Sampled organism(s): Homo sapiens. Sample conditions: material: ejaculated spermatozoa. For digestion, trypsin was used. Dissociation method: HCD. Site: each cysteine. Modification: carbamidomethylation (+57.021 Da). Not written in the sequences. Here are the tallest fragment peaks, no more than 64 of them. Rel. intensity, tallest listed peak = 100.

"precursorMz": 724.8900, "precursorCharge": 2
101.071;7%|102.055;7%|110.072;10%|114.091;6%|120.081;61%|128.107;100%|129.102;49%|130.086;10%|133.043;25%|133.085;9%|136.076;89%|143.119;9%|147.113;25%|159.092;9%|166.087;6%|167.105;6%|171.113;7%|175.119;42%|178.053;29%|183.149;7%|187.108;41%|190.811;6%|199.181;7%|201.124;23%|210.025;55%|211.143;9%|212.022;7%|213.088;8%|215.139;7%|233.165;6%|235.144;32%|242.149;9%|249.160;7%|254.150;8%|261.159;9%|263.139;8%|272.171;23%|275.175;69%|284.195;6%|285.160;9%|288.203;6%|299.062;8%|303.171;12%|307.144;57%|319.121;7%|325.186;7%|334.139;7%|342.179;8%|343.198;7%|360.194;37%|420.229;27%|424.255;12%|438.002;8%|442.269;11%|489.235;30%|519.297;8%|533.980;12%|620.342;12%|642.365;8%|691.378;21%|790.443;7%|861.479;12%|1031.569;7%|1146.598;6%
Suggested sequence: [Acetyl]-IFGEVAVATVICK
Match confidence: 90%
Mods: acetylation on the N-terminus
Elemental formula: C66H109N15O19S
Mass error: -6.2 ppm
Protein match: Probable inactive serine protease 37 (PRSS37, A4D1T9)
Residues: 187-199
Taxon: Homo sapiens
Peak identities:
102.06	immonium E
120.08	immonium F
128.11	a1
129.10	y1-H2O
130.09	y1-NH3
133.04	immonium C(cam)
143.12	internal VA-CO
147.11	y1
171.11	internal VA
201.12	internal TV
242.15	internal AVA
275.18	a2
285.16	b2-H2O
303.17	b2
307.14	y2
334.14	internal FGE
342.18	b3-H2O
343.20	internal AVAT
360.19	b3
420.23	y3
489.24	b4
519.30	y4
620.34	y5
691.38	y6
790.44	y7
861.48	y8
1146.60	y11